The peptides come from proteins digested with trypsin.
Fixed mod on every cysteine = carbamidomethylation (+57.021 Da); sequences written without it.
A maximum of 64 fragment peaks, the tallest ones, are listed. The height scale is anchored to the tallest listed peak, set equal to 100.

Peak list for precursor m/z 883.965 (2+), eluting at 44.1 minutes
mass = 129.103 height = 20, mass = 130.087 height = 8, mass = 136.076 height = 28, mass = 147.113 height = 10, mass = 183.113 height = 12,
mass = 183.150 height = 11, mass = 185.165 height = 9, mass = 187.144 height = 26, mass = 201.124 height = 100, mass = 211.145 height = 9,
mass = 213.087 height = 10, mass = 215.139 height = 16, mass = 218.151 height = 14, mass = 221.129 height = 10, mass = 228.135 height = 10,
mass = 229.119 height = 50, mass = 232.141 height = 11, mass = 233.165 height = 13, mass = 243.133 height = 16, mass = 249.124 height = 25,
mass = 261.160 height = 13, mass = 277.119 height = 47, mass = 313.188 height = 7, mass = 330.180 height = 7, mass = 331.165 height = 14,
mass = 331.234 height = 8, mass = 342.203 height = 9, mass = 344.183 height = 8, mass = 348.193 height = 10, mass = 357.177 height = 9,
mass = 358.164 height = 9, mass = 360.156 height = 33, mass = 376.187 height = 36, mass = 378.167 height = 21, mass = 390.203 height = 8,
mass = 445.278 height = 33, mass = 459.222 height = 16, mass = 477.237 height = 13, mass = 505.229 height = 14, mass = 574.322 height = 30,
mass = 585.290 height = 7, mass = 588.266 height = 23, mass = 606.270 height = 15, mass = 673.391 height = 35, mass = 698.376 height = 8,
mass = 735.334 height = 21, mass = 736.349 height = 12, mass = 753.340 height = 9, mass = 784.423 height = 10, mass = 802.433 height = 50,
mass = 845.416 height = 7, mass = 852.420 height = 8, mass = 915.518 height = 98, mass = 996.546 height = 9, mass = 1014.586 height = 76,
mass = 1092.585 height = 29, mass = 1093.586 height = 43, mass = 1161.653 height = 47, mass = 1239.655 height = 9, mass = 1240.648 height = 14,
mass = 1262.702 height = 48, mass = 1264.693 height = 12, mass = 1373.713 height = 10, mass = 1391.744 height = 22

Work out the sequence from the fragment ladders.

Precursor record: m/z 883.965 | charge 2+ | neutral mass 1765.915 Da.

The y ions, taken from the C-terminus, build up from water plus a proton (19.018):
y1 147.113: +128.095 = K
y2 218.151: +71.038 = A
y3 331.234: +113.083 = L/I
y4 445.278: +114.044 = N
y5 574.322: +129.044 = E
y6 673.391: +99.069 = V
y7 802.433: +129.042 = E
y8 915.518: +113.085 = L/I
y9 1014.586: +99.068 = V
y10 1161.653: +147.067 = F
y11 1262.702: +101.049 = T
y12 1391.744: +129.042 = E
MH+ exceeds the last y ion by 375.18, corresponding to a stretch of undetermined residues

Beginning at a proton (1.007), read the b ions from the N-terminus:
b2 229.119: +228.112 = a gap that could be D + L/I, or E + V, or M + P
b3 376.187: +147.068 = F
b4 505.229: +129.042 = E
b6 753.340: +248.111 = a gap that could be F + T
b7 852.420: +99.080 = V

These singly charged ions give only part of the sequence: {228.112}FETFVLEVENLAK. L = Leu or Ile.

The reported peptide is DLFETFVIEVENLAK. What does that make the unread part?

Gap 228.112 -> DL (228.111)
Calculated mass 1765.914 Da; observed 1765.915 Da.

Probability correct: 99%
What each peak is:
129.10 → y1-H2O+
130.09 → y1-NH3+
147.11 → y1+
201.12 → a2+
215.14 → int. IE-CO
218.15 → y2+
221.13 → int. TF-CO
228.14 → int. NL
229.12 → b2+
233.17 → int. LF-CO
243.13 → int. IE
249.12 → int. TF
261.16 → int. LF
277.12 → int. FE
331.23 → y3+
342.20 → int. VIE
348.19 → a3+
357.18 → int. ENL
358.16 → int. EVE
360.16 → int. FET-H2O
376.19 → b3+
378.17 → int. FET
390.20 → int. LFE
445.28 → y4+
477.24 → a4+
505.23 → b4+
574.32 → y5+
588.27 → b5-H2O+
673.39 → y6+
735.33 → b6-H2O+
753.34 → b6+
784.42 → y7-H2O+
802.43 → y7+
852.42 → b7+
915.52 → y8+
1014.59 → y9+
1161.65 → y10+
1262.70 → y11+
1391.74 → y12+